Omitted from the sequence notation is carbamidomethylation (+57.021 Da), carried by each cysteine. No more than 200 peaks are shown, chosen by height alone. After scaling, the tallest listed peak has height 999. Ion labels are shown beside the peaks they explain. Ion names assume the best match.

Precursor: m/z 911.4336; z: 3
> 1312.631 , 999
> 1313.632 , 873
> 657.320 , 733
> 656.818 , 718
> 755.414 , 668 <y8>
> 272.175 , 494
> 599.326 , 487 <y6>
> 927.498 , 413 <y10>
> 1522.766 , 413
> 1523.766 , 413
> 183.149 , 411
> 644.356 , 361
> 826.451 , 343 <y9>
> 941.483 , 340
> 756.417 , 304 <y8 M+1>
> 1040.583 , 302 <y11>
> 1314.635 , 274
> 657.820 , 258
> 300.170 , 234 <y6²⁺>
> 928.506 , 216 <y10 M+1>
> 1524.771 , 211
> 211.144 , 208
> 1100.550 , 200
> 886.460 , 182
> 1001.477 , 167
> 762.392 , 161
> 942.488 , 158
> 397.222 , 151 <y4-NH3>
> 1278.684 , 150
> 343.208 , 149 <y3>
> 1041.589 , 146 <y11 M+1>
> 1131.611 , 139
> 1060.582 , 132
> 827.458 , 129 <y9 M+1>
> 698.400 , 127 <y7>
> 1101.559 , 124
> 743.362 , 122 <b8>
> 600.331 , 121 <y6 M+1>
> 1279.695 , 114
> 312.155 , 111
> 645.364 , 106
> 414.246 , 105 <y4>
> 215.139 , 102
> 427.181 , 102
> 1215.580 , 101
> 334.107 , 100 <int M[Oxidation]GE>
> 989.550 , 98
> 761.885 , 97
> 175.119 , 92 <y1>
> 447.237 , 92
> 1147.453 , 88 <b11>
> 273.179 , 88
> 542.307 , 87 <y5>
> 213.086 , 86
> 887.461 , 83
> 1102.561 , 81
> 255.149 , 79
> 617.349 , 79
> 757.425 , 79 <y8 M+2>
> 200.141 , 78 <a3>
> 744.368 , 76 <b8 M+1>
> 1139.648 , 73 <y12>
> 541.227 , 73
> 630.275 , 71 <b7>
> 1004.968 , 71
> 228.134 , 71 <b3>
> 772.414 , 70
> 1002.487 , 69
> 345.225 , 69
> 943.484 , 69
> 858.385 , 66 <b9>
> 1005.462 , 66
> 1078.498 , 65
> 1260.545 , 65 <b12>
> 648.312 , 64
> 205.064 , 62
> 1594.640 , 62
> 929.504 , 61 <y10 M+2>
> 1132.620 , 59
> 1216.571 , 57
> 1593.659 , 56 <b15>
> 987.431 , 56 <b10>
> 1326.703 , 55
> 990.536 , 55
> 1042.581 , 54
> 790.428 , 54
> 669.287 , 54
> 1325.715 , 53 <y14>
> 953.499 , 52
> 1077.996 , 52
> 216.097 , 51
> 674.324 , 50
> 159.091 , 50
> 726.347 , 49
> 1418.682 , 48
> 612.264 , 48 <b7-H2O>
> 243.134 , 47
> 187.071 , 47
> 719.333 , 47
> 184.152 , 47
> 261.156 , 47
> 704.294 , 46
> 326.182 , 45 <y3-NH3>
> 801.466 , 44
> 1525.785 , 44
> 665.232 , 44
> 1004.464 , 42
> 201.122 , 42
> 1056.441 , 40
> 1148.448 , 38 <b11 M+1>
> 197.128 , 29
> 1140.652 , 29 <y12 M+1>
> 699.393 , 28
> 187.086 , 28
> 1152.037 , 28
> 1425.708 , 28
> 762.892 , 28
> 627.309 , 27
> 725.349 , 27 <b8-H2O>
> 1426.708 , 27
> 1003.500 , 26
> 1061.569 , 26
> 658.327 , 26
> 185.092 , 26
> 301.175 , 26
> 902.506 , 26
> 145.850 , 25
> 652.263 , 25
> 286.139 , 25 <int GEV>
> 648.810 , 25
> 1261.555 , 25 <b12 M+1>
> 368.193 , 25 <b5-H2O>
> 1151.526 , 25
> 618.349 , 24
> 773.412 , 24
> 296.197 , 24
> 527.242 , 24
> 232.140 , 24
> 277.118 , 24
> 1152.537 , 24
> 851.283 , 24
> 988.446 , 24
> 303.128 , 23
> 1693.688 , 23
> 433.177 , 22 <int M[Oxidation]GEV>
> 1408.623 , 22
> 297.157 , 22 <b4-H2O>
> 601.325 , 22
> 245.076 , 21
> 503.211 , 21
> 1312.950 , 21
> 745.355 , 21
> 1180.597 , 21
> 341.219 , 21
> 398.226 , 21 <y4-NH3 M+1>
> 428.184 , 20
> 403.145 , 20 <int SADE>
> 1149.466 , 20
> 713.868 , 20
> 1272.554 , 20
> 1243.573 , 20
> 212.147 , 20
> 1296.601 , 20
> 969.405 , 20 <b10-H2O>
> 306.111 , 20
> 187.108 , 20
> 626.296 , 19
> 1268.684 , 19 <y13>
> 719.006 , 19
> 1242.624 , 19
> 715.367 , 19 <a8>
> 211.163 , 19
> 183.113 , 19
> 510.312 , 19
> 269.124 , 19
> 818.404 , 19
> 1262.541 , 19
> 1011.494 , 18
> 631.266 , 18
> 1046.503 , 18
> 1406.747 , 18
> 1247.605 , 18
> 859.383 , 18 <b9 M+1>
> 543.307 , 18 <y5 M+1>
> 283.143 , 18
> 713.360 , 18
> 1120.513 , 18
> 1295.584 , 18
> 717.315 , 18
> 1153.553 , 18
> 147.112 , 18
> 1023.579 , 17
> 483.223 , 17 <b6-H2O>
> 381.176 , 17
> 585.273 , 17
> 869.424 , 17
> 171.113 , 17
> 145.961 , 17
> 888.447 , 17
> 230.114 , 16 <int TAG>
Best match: AGVSADEIDECIM[Oxidation]GEVLTAGVGQAPAR, probability 0.99
Formula: C112H186N32O43S2
Calculated mass: 2731.2793 Da
Matched intensity: 30%
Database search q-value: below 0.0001
Residues the ladder does not order: A1-V3, S4-E7, P25-A26
Probable second peptide in the scan: WIPIPDVDNQPAMGLR (2+, m/z 911.47): y3 345.225, y6 644.356, y7 772.414, y8 886.460, y9 1001.477, y10 1100.550, y11 1215.580, y12 1312.631, y13 1425.708, y14 1522.766

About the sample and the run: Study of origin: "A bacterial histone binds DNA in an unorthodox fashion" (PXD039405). Sample conditions: organism: Bdellovibrio bacteriovorus; material: cells; extract: whole cell extract; method: Q Exactive, HCD, 120 min gradient. Peptides were produced with trypsin as the protease. The spectra were recorded with HCD fragmentation.